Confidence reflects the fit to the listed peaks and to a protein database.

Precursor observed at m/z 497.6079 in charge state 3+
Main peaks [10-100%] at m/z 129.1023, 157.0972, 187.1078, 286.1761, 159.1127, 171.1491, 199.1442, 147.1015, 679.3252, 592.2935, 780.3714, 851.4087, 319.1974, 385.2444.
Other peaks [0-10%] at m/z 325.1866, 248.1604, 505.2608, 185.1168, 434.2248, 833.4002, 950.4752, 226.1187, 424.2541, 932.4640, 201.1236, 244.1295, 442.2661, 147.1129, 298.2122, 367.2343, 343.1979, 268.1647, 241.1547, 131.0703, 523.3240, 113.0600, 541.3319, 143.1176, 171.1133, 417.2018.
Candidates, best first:
1) GVSVVVVATSSADATK - 0.99
Modified residues: none
Precursor mass error: +2.1 ppm
Explained intensity: 90%
Bonds covered: 14 of 15
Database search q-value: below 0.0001
Fragment assignments:
147.11  y1
248.16  y2
319.20  y3
434.22  y4
505.26  y5
592.29  y6
679.33  y7
780.37  y8
851.41  y9
950.48  y10
157.10  b2
244.13  b3
343.20  b4
442.27  b5
541.33  b6
417.20  y4-NH3
833.40  y9-H2O
932.46  y10-H2O
226.12  b3-H2O
325.19  b4-H2O
424.25  b5-H2O
523.32  b6-H2O
129.10  a2
143.12  int VA-CO
159.11  int VS-CO
171.11  int VA
171.15  int VV-CO
187.11  int VS
199.14  int VV
268.16  int VSV-H2O
286.18  int VSV
298.21  int VVV
385.24  int VSVV

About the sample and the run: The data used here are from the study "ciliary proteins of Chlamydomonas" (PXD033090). Taxonomy: Chlamydomonas reinhardtii. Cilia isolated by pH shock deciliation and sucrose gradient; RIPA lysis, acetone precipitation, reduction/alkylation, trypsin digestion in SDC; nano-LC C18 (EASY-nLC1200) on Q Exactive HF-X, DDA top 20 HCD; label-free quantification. The sample: strain: 21gr (CC-1690, mt+); genotype: wild type; material: cilia. Protein digestion was performed with trypsin. Which fragmentation method? HCD.